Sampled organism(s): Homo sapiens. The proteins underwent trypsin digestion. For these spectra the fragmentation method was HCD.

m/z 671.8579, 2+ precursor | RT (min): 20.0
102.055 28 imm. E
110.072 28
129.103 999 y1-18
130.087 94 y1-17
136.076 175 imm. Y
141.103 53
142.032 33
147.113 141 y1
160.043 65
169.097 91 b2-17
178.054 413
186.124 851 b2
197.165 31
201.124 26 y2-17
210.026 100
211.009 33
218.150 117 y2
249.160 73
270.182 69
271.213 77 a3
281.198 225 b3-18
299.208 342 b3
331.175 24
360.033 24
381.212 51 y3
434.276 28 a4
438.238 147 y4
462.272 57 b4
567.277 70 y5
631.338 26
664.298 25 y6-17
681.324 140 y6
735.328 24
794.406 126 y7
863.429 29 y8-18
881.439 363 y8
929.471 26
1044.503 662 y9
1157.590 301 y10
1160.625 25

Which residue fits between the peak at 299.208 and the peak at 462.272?
Measured gap 163.064 versus residue mass 163.063: a match to tyrosine (Y).

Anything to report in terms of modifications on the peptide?
Negative.

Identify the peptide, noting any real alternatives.
  GKIYSLNEGYAK: high, 99%

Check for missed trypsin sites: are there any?
1 altogether: after K2.

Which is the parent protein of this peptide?
Fructose-1,6-bisphosphatase isozyme 2 (FBP2, O00757), residues 207 to 218.

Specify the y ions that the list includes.
y1, y2, y3, y4, y5, y6, y7, y8, y9 and y10.

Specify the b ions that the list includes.
b2, b3 and b4.